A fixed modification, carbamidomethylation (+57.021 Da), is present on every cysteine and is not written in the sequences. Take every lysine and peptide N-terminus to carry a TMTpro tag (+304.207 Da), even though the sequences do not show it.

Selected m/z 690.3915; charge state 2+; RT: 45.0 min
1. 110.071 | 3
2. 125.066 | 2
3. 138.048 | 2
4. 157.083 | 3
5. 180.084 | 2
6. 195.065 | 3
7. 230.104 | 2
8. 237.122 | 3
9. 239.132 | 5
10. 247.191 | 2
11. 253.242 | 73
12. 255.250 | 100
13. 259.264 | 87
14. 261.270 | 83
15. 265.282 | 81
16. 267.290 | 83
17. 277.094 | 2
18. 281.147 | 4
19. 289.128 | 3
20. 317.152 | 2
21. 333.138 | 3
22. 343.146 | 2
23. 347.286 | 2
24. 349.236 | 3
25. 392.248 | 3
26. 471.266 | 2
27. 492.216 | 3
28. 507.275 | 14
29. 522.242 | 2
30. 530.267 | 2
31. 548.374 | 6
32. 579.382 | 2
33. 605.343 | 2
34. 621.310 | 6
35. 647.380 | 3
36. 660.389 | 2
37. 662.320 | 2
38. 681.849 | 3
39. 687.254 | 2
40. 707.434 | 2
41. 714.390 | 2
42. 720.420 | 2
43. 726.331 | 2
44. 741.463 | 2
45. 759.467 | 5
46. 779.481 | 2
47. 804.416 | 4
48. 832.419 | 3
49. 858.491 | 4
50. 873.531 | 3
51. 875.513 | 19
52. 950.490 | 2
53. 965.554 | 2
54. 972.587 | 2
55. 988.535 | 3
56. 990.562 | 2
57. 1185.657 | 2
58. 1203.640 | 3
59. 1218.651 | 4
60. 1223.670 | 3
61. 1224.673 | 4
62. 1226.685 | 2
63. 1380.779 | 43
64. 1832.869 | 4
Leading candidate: no peptide assigned
Precursor neutral mass: 1378.768 Da

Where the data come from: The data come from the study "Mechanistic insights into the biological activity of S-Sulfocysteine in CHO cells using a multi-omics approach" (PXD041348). The sample analysed here came from Cricetulus griseus. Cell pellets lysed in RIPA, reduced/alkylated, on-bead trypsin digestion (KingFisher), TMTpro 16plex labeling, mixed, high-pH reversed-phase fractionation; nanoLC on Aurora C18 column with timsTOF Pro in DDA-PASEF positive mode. Recorded for this sample: run type: fraction series; strain: CHO-K1 GS; material: cells; extract: tryptic peptides, high pH reversed-phase fraction; fraction: fraction 2. Proteins were proteolysed with trypsin. Run on timsTOF Pro.